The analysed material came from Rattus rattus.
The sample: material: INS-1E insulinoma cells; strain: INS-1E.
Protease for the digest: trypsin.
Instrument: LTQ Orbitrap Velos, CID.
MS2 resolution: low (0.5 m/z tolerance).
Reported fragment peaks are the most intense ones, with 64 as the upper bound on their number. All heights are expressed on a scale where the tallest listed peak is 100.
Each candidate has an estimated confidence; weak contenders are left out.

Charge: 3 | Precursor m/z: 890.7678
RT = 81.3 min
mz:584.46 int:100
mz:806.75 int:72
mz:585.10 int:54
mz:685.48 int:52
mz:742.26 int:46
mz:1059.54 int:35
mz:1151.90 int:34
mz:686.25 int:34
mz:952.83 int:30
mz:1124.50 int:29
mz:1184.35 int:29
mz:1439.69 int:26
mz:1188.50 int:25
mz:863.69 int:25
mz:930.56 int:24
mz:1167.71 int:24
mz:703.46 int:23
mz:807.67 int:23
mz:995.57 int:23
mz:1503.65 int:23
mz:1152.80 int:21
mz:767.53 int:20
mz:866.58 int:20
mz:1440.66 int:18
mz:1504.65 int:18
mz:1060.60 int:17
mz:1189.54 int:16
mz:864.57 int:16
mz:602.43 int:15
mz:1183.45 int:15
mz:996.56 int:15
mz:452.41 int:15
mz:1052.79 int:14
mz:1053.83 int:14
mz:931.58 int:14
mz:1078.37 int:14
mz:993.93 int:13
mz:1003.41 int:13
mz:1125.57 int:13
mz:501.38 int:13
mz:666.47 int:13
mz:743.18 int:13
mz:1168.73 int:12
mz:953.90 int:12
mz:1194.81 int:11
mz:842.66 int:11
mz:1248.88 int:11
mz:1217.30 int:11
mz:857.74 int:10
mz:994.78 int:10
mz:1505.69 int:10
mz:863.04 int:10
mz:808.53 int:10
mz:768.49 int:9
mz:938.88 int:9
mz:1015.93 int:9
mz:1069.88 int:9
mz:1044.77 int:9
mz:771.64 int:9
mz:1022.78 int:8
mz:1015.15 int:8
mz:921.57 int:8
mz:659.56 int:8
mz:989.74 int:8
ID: [iTRAQ8plex]-FYRAPIDW[Oxidation]IEEYTTGM[Oxidation]ADR
Probability: 75%
Close rivals: none of these, 25%
Precursor neutral mass: 2669.282 Da
Identified fragments: 452.41 b(1), 584.46 b(7)(2+), 666.47 y(6), 685.48 b(8)(2+), 742.26 b(9)(2+), 767.53 y(7), 768.49 y(7) iso1, 771.64 b(3), 806.75 b(10)(2+), 842.66 b(4), 866.58 y(14)(2+), 921.57 b(5)-18, 930.56 y(8), 931.58 y(8) iso1, 952.83 b(12)(2+), 1003.41 b(13)(2+), 1044.77 b(14)-18(2+), 1052.79 b(6), 1059.54 y(9), 1060.60 y(9) iso1, 1167.71 b(7), 1168.73 b(7) iso1, 1188.50 y(10), 1189.54 y(10) iso1, 1248.88 b(18)(2+), 1503.65 y(12), 1504.65 y(12) iso1